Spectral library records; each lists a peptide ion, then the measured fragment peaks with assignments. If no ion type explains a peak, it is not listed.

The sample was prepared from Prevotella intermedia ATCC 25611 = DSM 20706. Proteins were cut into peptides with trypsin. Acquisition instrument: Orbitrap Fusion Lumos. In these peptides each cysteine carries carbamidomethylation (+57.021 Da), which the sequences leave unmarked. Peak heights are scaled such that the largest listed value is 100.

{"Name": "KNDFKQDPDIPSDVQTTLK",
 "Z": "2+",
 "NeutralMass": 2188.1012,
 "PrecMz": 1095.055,
 "peak_list": [[129.102,20,"y1-H2O+"],[147.112,10,"y1+"],[228.133,9,"internal-VQ"],[260.197,9,"y2+"],[298.177,8,"internal-IPS"],[300.118,10,"internal-PSD"],[326.170,7,"internal-PDI"],[358.171,12,"b3+"],[361.244,10,"y3+"],[399.188,11,"internal-PSDV"],[462.292,20,"y4+"],[488.209,8,"b4-NH3+"],[505.240,19,"b4+"],[527.248,10,"internal-PSDVQ"],[590.351,18,"y5+"],[633.335,25,"b5+"],[689.417,23,"y6+"],[743.382,17,"b6-H2O+"],[858.401,12,"b7-H2O+"],[876.420,95,"b7+"],[956.953,12,"b17-NH3++"],[988.529,86,"y9+"],[1086.054,8,"precursor-H2O++"],[1086.545,17,"precursor-NH3++"],[1088.502,21,"b9+"],[1101.615,27,"y10+"],[1201.585,37,"b10+"],[1313.691,100,"y12+"],[1428.719,33,"y13+"],[1539.753,23,"y14-NH3+"],[1556.776,10,"y14+"]]}
Conf.: confident, 99%